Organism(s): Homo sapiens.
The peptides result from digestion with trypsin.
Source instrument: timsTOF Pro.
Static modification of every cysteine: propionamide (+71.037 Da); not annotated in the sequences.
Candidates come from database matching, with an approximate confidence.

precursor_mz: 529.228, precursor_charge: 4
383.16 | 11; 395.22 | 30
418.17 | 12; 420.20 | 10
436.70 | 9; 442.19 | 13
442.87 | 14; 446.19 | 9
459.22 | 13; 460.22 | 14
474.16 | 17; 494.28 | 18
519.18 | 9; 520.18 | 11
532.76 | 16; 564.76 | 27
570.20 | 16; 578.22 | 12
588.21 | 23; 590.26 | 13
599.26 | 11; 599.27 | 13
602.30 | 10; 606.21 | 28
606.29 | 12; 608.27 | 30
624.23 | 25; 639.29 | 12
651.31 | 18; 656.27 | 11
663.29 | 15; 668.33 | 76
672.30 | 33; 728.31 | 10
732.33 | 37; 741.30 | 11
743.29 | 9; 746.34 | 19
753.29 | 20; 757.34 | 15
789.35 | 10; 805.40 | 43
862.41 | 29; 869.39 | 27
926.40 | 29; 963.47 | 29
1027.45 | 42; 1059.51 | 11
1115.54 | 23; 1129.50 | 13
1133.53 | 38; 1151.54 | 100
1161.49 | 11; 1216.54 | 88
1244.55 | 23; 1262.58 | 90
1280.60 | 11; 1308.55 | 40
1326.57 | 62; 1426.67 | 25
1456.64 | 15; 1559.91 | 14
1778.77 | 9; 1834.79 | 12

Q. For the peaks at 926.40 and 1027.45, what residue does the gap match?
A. The residue matching the gap of 101.05 is threonine (T), residue mass 101.05.

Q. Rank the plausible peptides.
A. {"YGDGGSSFQSTTGHCVHM[+15.9949]R": "99%"}

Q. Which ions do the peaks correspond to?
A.
732.33: y5
869.39: y6 +H
926.40: y7 +G
1027.45: y8 +T
564.76: y9²⁺ +T
608.27: y10²⁺ +S
672.30: y11²⁺ +Q
789.35: y13²⁺ +SF
1778.77: y16 +GGS
624.23: b7
395.22: y3-CH4SO
442.19: y3-NH3
494.28: y4-CH4SO
668.33: y5-CH4SO
805.40: y6-CH4SO
862.41: y7-CH4SO
963.47: y8-CH4SO
532.76: y9-CH4SO²⁺
1151.54: y10-CH4SO
599.27: y10-H2O²⁺
1326.57: y11-NH3
663.29: y11-H2O²⁺
1426.67: y12-CH4SO
519.18: b6-H2O
606.21: b7-H2O
753.29: b8-H2O